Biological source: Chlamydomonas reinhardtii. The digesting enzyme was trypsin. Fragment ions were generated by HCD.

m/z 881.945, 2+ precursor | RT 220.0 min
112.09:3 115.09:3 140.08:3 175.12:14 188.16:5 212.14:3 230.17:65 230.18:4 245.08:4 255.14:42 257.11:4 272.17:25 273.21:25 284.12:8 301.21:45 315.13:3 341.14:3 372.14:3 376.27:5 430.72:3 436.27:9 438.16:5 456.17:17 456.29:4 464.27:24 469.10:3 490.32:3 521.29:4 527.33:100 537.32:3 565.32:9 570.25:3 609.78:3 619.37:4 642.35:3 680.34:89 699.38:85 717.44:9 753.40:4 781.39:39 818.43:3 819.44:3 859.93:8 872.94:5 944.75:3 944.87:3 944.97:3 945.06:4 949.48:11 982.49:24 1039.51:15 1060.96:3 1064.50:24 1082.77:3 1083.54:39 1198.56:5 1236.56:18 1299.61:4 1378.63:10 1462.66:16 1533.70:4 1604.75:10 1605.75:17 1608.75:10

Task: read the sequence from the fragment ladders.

At charge 2+, a precursor m/z of 881.945 gives a neutral mass of 1761.875 Da.

y ladder (C-terminus first), start = water + proton (19.018):
y1 175.12: +156.10 = R
y2 272.17: +97.05 = P
y4 456.29: +184.12 = a gap that fits A + L/I (order open)
y5 527.33: +71.04 = A
y6 642.35: +115.02 = D
y7 699.38: +57.03 = G
y? 982.49: +283.11 = a gap, not read here
y? 1083.54: +101.05 = T
y? 1198.56: +115.02 = D
y? 1299.61: +101.05 = T
Taking the last y ion from MH+ leaves 463.27 = a gap that fits A + Y, or F + S, or H + P, after taking off the terminal +229.16 (order open)

In the b series, reading runs from the N-terminus and begins at a proton (1.007):
b1 301.21: +300.20 = A with the terminal +229.16
b2 464.27: +163.06 = Y
b3 565.32: +101.05 = T
b4 680.34: +115.02 = D
b5 781.39: +101.05 = T
b7 949.48: +168.09 = a gap that fits A + P (order open)
b8 1064.50: +115.02 = D
b10 1236.56: +172.06 = a gap that fits D + G (order open)
b12 1378.63: +142.07 = perhaps A + A
What remains between the final b ion and the whole peptide (MH+, less water)? 366.24 = a gap, not read here

Between the cleavages of b 1378.63 and y 456.29, by the precursor mass: 71.03 = A
Between the cleavages of b 1378.63 and y 272.17, by the precursor mass: 113.09 = L/I

The steps fix (+229.16)-AYTDT<gap 168.09>DGDAALPR, where a mass stands for residues that they leave open. Any L could be I.

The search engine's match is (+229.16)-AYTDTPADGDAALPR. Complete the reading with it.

PA weighs 168.090, for the gap of 168.09.
The whole peptide comes to 1761.874 Da, against 1761.875 measured.

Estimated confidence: 99%
Assignments: 175.12 (y1 +R), 272.17 (y2 +P), 456.29 (y4 +AL), 527.33 (y5 +A), 642.35 (y6 +D), 699.38 (y7 +G), 982.49 (y10 +PAD), 1083.54 (y11 +T), 1198.56 (y12 +D), 1299.61 (y13 +T), 301.21 (b1 +(+229.16)-A), 464.27 (b2 +Y), 565.32 (b3 +T), 680.34 (b4 +D), 781.39 (b5 +T), 949.48 (b7 +PA), 1064.50 (b8 +D), 1236.56 (b10 +GD), 1378.63 (b12 +AA), 255.14 (y2-NH3), 273.21 (a1), 436.27 (a2), 537.32 (a3), 753.40 (a5), 872.94 (p-H2O^2+), 284.12 (internal PAD), 315.13 (internal GDAA), 341.14 (internal PADG), 456.17 (internal PADGD), 112.09 (imm(R-NH3)), 230.17 (whole tag)